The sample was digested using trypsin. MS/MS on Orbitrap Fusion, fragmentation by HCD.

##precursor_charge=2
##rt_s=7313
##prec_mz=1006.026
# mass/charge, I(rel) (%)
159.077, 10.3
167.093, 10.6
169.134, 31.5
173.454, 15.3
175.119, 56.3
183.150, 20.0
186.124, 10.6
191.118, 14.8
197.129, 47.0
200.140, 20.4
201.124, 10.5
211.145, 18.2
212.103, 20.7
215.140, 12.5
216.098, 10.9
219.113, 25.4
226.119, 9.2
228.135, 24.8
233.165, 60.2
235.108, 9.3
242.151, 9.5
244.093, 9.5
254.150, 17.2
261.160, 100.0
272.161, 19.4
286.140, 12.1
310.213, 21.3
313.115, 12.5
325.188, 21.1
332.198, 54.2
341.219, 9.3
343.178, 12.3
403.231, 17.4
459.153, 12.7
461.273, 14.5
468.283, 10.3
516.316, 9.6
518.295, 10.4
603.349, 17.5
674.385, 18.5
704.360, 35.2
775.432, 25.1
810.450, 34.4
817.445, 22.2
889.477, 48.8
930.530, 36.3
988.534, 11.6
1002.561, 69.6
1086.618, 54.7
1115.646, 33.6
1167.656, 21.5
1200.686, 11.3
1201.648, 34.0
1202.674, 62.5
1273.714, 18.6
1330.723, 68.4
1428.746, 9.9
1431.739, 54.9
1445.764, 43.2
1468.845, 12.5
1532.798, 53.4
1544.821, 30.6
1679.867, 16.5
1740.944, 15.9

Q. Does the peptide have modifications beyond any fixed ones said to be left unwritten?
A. Yes, it has deamidation on N6.

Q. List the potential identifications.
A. IFAFSN(deam)GASILNTASIIDR, 0.99

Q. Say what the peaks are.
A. 159.077 internal AS | 175.119 y1+ | 191.118 internal FA-CO | 200.140 internal LN-CO | 201.124 internal SI | 216.098 internal NT | 219.113 internal FA | 228.135 internal LN | 233.165 a2+ | 235.108 internal FS | 244.093 internal N(deam)GA | 254.150 internal ASI-H2O | 261.160 b2+ | 272.161 internal ASI | 332.198 b3+ | 341.219 internal ILN | 403.231 y3+ | 516.316 y4+ | 603.349 y5+ | 674.385 y6+ | 775.432 y7+ | 889.477 y8+ | 1002.561 y9+ | 1115.646 y10+ | 1202.674 y11+ | 1273.714 y12+ | 1428.746 y14-NH3+ | 1445.764 y14+ | 1532.798 y15+ | 1679.867 y16+

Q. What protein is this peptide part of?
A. Heptosyltransferase (HMPREF0397_2063, D5RFS8), residues 237 to 255.

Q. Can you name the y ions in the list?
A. y1, y3, y4, y5, y6, y7, y8, y9, y10, y11, y12, y14, y15 and y16.

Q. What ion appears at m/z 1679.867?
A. The ion y16+ gives the peak at m/z 1679.867; it corresponds to the last 16 residues (FSNGASILNTASIIDR), charge 1+.

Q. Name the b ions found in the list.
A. b2 and b3.